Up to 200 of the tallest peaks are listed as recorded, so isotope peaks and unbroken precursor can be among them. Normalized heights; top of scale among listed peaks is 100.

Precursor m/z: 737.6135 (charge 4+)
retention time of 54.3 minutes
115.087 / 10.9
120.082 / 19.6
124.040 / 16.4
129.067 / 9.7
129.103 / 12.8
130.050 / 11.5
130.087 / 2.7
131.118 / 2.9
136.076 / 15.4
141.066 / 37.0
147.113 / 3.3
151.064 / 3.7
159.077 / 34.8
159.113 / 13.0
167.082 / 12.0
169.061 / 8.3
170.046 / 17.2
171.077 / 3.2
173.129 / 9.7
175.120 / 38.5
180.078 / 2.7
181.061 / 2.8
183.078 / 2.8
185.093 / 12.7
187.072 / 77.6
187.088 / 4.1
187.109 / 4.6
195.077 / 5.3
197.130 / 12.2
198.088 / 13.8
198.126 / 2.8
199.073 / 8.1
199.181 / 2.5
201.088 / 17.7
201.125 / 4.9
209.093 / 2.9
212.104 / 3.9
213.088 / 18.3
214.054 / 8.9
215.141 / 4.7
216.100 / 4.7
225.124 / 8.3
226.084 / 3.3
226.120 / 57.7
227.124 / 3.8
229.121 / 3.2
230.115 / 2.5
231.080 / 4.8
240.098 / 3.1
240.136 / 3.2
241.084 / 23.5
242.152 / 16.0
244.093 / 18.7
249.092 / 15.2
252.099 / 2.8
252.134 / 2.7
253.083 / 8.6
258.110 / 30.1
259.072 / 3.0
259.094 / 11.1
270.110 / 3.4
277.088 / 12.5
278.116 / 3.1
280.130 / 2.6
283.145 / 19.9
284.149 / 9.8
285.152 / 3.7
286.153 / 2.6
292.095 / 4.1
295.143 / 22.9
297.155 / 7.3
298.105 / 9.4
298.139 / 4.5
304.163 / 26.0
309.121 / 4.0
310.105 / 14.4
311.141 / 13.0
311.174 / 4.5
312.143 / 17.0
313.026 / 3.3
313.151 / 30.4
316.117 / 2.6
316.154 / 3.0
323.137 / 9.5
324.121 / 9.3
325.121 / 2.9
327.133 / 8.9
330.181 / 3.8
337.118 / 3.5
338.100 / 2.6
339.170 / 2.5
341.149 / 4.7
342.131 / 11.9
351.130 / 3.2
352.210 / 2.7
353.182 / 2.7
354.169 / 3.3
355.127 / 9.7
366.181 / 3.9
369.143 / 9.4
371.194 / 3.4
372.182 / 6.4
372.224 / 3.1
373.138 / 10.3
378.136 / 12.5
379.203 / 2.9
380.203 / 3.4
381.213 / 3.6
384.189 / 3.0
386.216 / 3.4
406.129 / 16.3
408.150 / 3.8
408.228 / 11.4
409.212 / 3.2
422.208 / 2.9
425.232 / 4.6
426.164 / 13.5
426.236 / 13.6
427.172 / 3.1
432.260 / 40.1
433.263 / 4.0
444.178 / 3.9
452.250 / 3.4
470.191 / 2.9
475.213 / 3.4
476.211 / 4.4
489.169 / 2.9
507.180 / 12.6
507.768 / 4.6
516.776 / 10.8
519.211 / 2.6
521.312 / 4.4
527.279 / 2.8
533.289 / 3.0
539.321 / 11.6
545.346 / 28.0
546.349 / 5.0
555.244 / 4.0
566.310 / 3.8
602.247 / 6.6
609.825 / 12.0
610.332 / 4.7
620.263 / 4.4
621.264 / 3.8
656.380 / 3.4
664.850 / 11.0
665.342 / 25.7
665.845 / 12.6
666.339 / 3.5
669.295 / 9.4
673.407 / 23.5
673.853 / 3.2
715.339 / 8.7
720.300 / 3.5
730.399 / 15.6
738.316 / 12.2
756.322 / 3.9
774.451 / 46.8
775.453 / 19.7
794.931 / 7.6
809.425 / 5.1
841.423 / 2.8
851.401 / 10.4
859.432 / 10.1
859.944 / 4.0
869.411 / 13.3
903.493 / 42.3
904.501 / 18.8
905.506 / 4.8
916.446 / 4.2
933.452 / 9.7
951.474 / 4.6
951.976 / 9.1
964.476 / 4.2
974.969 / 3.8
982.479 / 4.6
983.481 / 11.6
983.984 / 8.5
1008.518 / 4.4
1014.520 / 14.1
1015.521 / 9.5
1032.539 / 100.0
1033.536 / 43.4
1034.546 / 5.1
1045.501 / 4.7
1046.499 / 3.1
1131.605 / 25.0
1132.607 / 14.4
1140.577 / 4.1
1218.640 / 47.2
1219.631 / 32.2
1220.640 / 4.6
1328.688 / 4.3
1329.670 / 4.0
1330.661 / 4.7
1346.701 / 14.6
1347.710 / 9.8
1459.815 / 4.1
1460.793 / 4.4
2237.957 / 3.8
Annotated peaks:
a2 159.08
int. SV-CO 159.11
b2-H2O 169.06
int. SL-CO 173.13
y1 175.12
int. EA-H2O 183.08
b2 187.07
int. SV 187.11
int. LT-H2O 197.13
int. PQ-CO 198.13
int. EA 201.09
int. SL 201.13
int. TQ-H2O 212.10
int. LT 215.14
a3 216.10
b3-H2O 226.08
int. PQ 226.12
int. PQ iso1 227.12
int. VE 229.12
int. TQ 230.12
int. TM[+15.9949]-H2O 231.08
int. GEA-H2O 240.10
int. EE-H2O 241.08
int. IQ 242.15
b3 244.09
int. TM[+15.9949] 249.09
int. GEA 258.11
int. EE 259.09
int. M[+15.9949]E 277.09
int. EAP-H2O 280.13
y2-H2O 286.15
int. PQS-H2O 295.14
int. APQ 297.16
int. EGE-H2O 298.11
int. EAP 298.14
y2 304.16
int. PQS 313.15
int. EGE 316.12
int. SVE 316.15
int. EIQ-H2O 353.18
b4-H2O 355.13
int. EIQ 371.19
b4 373.14
int. TM[+15.9949]E 378.14
int. APQS 384.19
int. M[+15.9949]EE 406.13
b5-H2O 426.16
int. PQSL 426.24
y3 432.26
y3 iso1 433.26
b5 444.18
y7²⁺ 452.25
int. TM[+15.9949]EE 507.18
y8-H2O²⁺ 507.77
y8²⁺ 516.78
int. M[+15.9949]EEI 519.21
int. PQSLL 539.32
y4 545.35
y4 iso1 546.35
y9²⁺ 566.31
y10²⁺ 609.83
y10²⁺ iso1 610.33
y5-NH3 656.38
y11-H2O²⁺ 664.85
y11-NH3²⁺ 665.34
y11-NH3²⁺ iso1 665.85
b7 669.30
y5 673.41
y11²⁺ 673.85
y12²⁺ 730.40
b8 756.32
y6 774.45
y6 iso1 775.45
b9-H2O 851.40
y14²⁺ 859.43
b9 869.41
y7 903.49
y7 iso1 904.50
y7 iso2 905.51
b10-H2O 964.48
y16-NH3²⁺ 974.97
b10 982.48
y16²⁺ 983.48
y16²⁺ iso1 983.98
y8-H2O 1014.52
y8-H2O iso1 1015.52
y8 1032.54
y8 iso1 1033.54
y8 iso2 1034.55
y9 1131.61
y9 iso1 1132.61
y10 1218.64
y11-H2O 1328.69
y11-NH3 1329.67
y11 1346.70
y11 iso1 1347.71
Possible sequences:
#1 GEGEAPQSLLTM[+15.9949]EEIQSVEETQIKER - 0.99
Modifications: oxidation on M12 | Chemical formula: C122H203N33O49S | Theoretical neutral mass: 2946.4128 Da | Backbone bonds with an ion: 21 of 25 | Stretches of unproven order: G1-E2, P6-Q7, T11-M12

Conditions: Sample: Homo sapiens. The proteins had been digested by trypsin. Fragment ions were generated by HCD.